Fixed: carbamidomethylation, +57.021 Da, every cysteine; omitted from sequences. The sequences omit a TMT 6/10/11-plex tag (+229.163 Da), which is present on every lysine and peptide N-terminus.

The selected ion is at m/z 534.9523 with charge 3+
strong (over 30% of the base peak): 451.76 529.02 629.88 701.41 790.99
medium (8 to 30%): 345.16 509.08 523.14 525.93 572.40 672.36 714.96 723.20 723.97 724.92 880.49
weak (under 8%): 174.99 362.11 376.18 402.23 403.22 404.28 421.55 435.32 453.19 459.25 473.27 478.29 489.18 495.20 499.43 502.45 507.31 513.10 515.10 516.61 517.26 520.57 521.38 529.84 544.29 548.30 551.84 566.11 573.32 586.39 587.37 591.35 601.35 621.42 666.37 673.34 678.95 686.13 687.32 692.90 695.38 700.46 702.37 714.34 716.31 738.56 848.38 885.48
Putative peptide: DNLEFFLAGIGR with a sodium ion in place of a proton (+21.982 Da); the site is not settled
Conf.: probable
From protein: Fatty acid synthase (FASN, P49327) | Location: 791-802 | Organism: Homo sapiens | Observed mass: 1601.835 Da
Ion assignments: 629.88 -> y11²⁺ or b9²⁺ | 529.02 -> prec-H2O³⁺ | 723.20 -> b4 | 714.96 -> b11²⁺ | 345.16 -> y3 or b1 | 572.40 -> b3 | 880.49 -> y8 | 509.08 -> b6²⁺ | 473.27 -> y5 | 402.23 -> y4 | 459.25 -> b2 | 586.39 -> y6 | 544.29 -> a3 | 573.32 -> b3 iso1

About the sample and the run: The sample is from Homo sapiens. Sample details: fraction: 17. Enzyme: trypsin. Recorded with CID fragmentation (instrument: Orbitrap Fusion Lumos). The fragment scans are low resolution (about ±0.5 m/z).